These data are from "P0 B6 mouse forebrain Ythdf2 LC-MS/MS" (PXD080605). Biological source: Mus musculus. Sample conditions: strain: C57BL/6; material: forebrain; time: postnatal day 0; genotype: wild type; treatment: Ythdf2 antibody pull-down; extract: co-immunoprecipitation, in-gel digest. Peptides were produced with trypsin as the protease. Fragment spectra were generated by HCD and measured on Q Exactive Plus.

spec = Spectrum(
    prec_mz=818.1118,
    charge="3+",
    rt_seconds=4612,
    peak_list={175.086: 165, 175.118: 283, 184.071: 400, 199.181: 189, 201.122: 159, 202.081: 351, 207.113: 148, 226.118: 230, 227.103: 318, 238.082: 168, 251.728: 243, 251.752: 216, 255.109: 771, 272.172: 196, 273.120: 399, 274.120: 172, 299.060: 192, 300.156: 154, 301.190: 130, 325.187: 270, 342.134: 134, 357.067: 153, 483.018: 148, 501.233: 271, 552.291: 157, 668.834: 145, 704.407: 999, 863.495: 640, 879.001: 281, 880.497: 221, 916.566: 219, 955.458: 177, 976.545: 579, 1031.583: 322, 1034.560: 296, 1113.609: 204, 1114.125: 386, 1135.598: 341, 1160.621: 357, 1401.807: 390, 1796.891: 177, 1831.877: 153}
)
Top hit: (+57.02)-GSALDPEPQVKLEDVLPLAFTR
Chance of being right: 0.40
Runners-up: something else (prob. 0.60)
Precursor neutral mass: 2451.314 Da
Identified fragments: {"704.407": "y6", "255.109": "b3-H2O", "863.495": "y15^2+", "976.545": "y17^2+", "184.071": "b2-H2O", "273.120": "b3", "1401.807": "y12", "1160.621": "y10", "202.081": "b2", "1031.583": "y9", "227.103": "internal-PE", "175.118": "y1", "501.233": "b5", "325.187": "internal-PQV", "226.118": "internal-PQ", "916.566": "y8", "300.156": "internal-ALD"}